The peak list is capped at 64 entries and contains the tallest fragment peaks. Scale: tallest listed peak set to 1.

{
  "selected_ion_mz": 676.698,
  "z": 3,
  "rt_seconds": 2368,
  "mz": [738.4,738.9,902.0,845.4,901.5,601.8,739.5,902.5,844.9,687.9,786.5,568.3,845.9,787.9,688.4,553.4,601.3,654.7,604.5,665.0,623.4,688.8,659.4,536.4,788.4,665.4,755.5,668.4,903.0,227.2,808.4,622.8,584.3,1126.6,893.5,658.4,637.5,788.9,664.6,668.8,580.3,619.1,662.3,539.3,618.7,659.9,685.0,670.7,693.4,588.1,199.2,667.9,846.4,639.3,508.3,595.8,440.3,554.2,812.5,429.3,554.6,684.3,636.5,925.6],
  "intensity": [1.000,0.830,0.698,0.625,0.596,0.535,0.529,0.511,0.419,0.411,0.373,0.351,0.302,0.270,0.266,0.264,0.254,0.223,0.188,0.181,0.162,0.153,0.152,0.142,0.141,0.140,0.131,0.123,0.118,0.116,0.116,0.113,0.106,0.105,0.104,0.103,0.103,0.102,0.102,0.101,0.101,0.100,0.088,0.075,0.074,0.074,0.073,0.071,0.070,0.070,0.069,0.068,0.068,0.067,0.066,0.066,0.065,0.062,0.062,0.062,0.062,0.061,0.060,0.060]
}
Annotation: 199.2 is a2+, 227.2 is b2+, 536.4 is b5-NH3+, 539.3 is y9++, 553.4 is b5+, 636.5 is b6-H2O+, 637.5 is b6-NH3+, 659.4 is b12-H2O++, 668.4 is b12++, 670.7 is parent-H2O+++, 687.9 is y12++, 693.4 is y6+, 738.4 is y13++, 787.9 is y14++, 808.4 is y7+, 844.9 is y15++, 901.5 is y16++
Proposed peptides:
1. LLLNVTPTVRP(ox)DADQMTK (prob. 60%)
2. LLLNVTPTVRPDADQM(ox)TK (prob. 10%)
Precursor neutral mass: 2027.072 Da

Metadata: The sample was obtained from Homo sapiens. Experimental condition: material: DGCR8 protein gel band; genotype: control; extract: in-gel tryptic digest. Proteins were digested with trypsin. Fragmentation was carried out by CID, with Orbitrap Fusion as the instrument. Low-resolution MS/MS; allow 0.5 m/z on fragment masses.